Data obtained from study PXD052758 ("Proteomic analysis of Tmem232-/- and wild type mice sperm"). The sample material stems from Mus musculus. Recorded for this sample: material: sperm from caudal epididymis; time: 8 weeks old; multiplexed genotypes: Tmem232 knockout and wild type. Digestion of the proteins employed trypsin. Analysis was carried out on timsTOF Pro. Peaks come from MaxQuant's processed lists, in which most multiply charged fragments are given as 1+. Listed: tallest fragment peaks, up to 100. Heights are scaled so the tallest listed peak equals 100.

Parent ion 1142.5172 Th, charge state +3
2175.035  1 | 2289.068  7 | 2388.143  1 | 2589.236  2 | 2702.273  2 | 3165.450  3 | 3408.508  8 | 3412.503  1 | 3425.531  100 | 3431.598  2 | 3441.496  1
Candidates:
  MEWNYDAQVNAQ[Deamidated]QWADKC[Carbamidomethyl]TFSHSPIELR (15%)
  MEWNYDAQVN[Deamidated]AQQWADKC[Carbamidomethyl]TFSHSPIELR (15%)
  MEWNYDAQVNAQQ[Deamidated]WADKC[Carbamidomethyl]TFSHSPIELR (15%)
The site of the modification is ambiguous.
Peak labels under the best match:
2175.035  y18
2289.068  y19
2388.143  y20
2702.273  y23
3165.450  y26
3425.531  precursor